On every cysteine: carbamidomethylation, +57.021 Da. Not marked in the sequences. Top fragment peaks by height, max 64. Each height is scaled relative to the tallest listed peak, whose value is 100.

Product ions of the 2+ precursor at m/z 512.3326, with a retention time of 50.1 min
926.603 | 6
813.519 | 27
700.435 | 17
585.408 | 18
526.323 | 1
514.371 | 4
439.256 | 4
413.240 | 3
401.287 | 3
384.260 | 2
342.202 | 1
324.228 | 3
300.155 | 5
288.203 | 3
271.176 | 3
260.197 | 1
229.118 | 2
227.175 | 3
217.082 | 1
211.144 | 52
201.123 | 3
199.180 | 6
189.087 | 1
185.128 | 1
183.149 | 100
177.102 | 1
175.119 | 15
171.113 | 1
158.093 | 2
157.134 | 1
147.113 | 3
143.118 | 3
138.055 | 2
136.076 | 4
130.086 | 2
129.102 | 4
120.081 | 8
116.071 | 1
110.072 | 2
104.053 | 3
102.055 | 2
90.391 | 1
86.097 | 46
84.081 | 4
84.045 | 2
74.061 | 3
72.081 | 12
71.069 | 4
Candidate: PLLDALLIR
Reliability: 99%
Formula: C48H86N12O12
Monoisotopic mass: 1022.6488 Da
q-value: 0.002
Protein: ATP synthase gamma chain (atpG, B6EHG5)
Residues: 215-223
Neutral mass: 1022.651 Da
Residues the ladder does not order: none
Ion assignments:
86.097 → imm(L/I)
157.134 → internal AL-CO
158.093 → y1-NH3
175.119 → y1
183.149 → a2
185.128 → internal AL
199.180 → internal LL-CO
201.123 → internal LD-CO
211.144 → b2
227.175 → internal LL
229.118 → internal LD
271.176 → y2-NH3
288.203 → y2
300.155 → internal LDA
324.228 → b3
342.202 → internal LLD
384.260 → y3-NH3
401.287 → y3
413.240 → internal LLDA
439.256 → b4
514.371 → y4
585.408 → y5
700.435 → y6
813.519 → y7
926.603 → y8

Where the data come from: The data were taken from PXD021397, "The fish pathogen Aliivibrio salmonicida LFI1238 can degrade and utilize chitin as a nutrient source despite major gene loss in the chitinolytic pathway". The sample originates from Aliivibrio salmonicida LFI1238. Recorded for this sample: strain: LFI1238; medium: minimal medium with 1% beta-chitin as sole carbon source; time: mid-exponential phase. Enzyme used for proteolysis: trypsin. Tandem mass spectra were obtained on Q Exactive by means of HCD fragmentation.